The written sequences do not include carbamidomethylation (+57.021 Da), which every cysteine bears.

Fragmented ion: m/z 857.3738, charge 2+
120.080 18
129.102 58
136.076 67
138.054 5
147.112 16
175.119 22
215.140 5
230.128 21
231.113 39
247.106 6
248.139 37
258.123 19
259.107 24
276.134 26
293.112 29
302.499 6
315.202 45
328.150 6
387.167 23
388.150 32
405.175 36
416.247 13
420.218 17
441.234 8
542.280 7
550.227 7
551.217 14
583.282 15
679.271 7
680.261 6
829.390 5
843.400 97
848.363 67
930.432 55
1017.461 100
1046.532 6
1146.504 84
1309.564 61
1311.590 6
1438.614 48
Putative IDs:
#1 QFEYESSPYYSSAR (confidence 0.99)
Elemental formula: C77H104N18O27
Theoretical neutral mass: 1712.7318 Da
Matched intensity: 78%
Neutral mass: 1712.733 Da
Order not fixed by the main ion series: Q1-F2, P8-Y9, S11-A13
Fragment annotation: {"175.119": "y1", "420.218": "y4", "583.282": "y5", "843.400": "y7", "930.432": "y8", "1017.461": "y9", "1146.504": "y10", "1309.564": "y11", "1438.614": "y12", "276.134": "b2", "405.175": "b3", "258.123": "b2-H2O", "259.107": "b2-NH3", "387.167": "b3-H2O", "388.150": "b3-NH3", "550.227": "b4-H2O", "551.217": "b4-NH3", "679.271": "b5-H2O", "680.261": "b5-NH3", "248.139": "a2", "848.363": "parent-H2O++", "293.112": "internal EY", "120.080": "F immonium", "136.076": "Y immonium"}

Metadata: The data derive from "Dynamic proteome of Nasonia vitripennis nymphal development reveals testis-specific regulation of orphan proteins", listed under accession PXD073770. The sample under study is from Nasonia vitripennis. Digested with trypsin. Which instrument? Q Exactive HF.